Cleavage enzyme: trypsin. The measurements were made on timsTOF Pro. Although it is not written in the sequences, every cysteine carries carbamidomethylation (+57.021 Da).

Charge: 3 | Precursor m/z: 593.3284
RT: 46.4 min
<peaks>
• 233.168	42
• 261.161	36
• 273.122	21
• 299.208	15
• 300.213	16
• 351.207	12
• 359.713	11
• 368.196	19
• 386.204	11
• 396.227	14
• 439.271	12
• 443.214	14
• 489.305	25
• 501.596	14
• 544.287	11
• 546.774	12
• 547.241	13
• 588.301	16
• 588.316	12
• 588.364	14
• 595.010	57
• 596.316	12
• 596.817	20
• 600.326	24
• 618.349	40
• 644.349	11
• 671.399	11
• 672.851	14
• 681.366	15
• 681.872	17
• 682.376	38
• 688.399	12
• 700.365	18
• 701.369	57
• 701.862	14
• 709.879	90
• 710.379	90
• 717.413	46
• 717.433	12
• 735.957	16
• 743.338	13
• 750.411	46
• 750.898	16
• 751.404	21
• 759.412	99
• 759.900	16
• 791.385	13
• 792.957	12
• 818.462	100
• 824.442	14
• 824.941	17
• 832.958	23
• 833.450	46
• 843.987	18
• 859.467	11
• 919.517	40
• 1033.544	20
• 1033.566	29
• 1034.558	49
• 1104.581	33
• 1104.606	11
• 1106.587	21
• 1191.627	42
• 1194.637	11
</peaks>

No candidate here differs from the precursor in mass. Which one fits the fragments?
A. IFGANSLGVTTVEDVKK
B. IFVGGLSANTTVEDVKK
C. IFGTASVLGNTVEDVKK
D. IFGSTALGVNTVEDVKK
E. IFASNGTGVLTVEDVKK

IFVGGLSANTTVEDVKK, choice B.

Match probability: 0.99
Ions assigned: y4 = 489.305 | y5 = 618.349 | y6 = 717.413 | y7 = 818.462 | y8 = 919.517 | y9 = 1033.544 | y10 = 1104.581 | y11 = 1191.627 | y11^2 = 596.316 | y13^2 = 681.366 | y14^2 = 709.879 | y15^2 = 759.412 | y16^2 = 832.958 | b2 = 261.161 | b9 = 859.467 | y5-H2O = 600.326 | y10-NH3^2 = 544.287 | y12-NH3^2 = 644.349 | y13-NH3^2 = 672.851 | y14-NH3^2 = 701.369 | y15-H2O^2 = 750.411 | y15-NH3^2 = 750.898 | y16-NH3^2 = 824.442 | a2 = 233.168 | internal-SAN = 273.122 | internal-LSAN = 386.204 | internal-VEDV = 443.214 | y13^2 isotope = 681.872 | y14^2 isotope = 710.379 | y15-NH3^2 isotope = 751.404 | y16-NH3^2 isotope = 824.941